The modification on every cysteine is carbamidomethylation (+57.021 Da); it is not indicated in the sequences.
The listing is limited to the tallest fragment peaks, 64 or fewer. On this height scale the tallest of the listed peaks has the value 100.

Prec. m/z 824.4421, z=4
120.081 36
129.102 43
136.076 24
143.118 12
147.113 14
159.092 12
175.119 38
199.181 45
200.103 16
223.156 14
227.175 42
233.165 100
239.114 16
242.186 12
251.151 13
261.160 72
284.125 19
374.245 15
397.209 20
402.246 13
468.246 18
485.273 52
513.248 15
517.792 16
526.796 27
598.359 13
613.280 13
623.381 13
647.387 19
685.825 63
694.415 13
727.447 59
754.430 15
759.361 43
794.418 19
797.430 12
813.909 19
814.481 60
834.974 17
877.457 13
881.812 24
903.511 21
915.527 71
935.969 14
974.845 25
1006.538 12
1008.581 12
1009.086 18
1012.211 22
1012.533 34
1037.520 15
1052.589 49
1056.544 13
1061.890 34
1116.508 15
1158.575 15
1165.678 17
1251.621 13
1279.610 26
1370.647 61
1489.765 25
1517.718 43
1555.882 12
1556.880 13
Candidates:
1) IFIYDGRGDNQPLHIFDKLHTSPLTQIR (prob. 99%)
Elemental formula: C150H232N42O42 | Precursor mass error: +2.5 ppm | From protein: Peptidylprolyl isomerase domain and WD repeat-containing protein 1 (PPWD1, Q96BP3) | Protein positions: 203-230 | Residues whose order the peaks leave open: I1-F2, Y4-D5, G6-D9, N10-Q11, P12-L13, F16-D17, P23-I27
Ion assignments: {"a2": 233.165, "b2": 261.160, "y8": 915.527, "y7": 814.481, "y6": 727.447, "y9": 1052.589, "y1": 175.119, "immonium F": 120.081, "y9++": 526.796, "b11": 1279.610, "b13": 1489.765, "immonium Y": 136.076, "y23+++": 881.812, "y26+++": 1012.211, "y15++": 903.511, "y11++": 647.387, "b14++": 813.909, "y17++ 13C": 1009.086, "y10": 1165.678, "y14++": 834.974, "int(HT)": 239.114, "y9-H2O++": 517.792, "b9": 1037.520, "b3": 374.245, "int(HIFD)": 513.248, "int(LH-CO)": 223.156, "b18-H2O++": 1056.544, "a11": 1251.621, "y13 13C": 1556.880, "int(LH)": 251.151, "int(KL)": 242.186, "y17++": 1008.581, "y13": 1555.882}

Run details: The sample originates from Homo sapiens. Conditions of this sample: clinical group: histologically normal; time: fetal; material: ovary; extract: basic reversed-phase peptide fractionation; method: basic reversed-phase fractionation, LTQ Orbitrap Elite; fraction: 03. The peptides result from digestion with trypsin. Which fragmentation method? HCD.